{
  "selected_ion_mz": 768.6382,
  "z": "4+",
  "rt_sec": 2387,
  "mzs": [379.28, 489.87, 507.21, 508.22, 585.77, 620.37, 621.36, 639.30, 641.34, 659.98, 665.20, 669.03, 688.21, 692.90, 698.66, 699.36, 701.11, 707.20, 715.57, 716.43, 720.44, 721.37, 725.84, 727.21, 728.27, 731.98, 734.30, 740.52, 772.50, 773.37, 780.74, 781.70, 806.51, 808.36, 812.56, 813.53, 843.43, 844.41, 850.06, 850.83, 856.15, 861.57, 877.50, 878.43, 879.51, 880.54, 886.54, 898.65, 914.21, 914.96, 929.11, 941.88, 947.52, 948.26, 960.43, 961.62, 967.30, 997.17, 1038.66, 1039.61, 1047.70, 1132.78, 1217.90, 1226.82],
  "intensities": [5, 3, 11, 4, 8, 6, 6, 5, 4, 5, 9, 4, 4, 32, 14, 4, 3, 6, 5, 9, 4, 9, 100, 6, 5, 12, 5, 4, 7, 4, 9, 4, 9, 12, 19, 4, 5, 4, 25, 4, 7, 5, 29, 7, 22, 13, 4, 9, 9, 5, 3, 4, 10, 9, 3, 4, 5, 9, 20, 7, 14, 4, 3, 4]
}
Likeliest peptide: HYNIRPTAGAQEGTQEPAATVASTLQFGR (99%)
Elemental formula: C132H207N41O44
Calculated mass: 3070.5221 Da
Error: +0.5 ppm
Bond coverage: 10 of 28
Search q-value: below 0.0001
Precursor neutral mass: 3070.524 Da
Peak assignments:
* 379.28 = y3
* 507.21 = y4
* 508.22 = y4 M+1
* 620.37 = y5
* 665.20 = b19^3
* 692.90 = b20-H2O^3
* 698.66 = b13^2 or b20^3
* 721.37 = y6
* 725.84 = b21-H2O^3
* 731.98 = b21^3
* 808.36 = y7
* 877.50 = b16^2
* 879.51 = y8
* 880.54 = y8 M+1
* 898.65 = b26^3
* 947.52 = b27^3
* 997.17 = b19^2
* 1038.66 = b20-H2O^2
* 1047.70 = b20^2

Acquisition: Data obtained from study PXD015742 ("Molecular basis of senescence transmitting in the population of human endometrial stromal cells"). The sample was obtained from Homo sapiens. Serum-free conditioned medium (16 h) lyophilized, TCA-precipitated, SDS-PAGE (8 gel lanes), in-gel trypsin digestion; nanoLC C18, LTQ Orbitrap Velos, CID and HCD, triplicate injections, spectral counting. Sample details: strain: endometrial stromal cells from menstrual blood; material: conditioned medium (secretome); treatment: sublethal H2O2 oxidative stress (senescent); time: 7 days after oxidative stress; medium: serum-free DMEM/F12, 16 h conditioning. Digestion protease: trypsin. Acquired on LTQ Orbitrap Velos. MS2 resolution: low (0.5 m/z tolerance).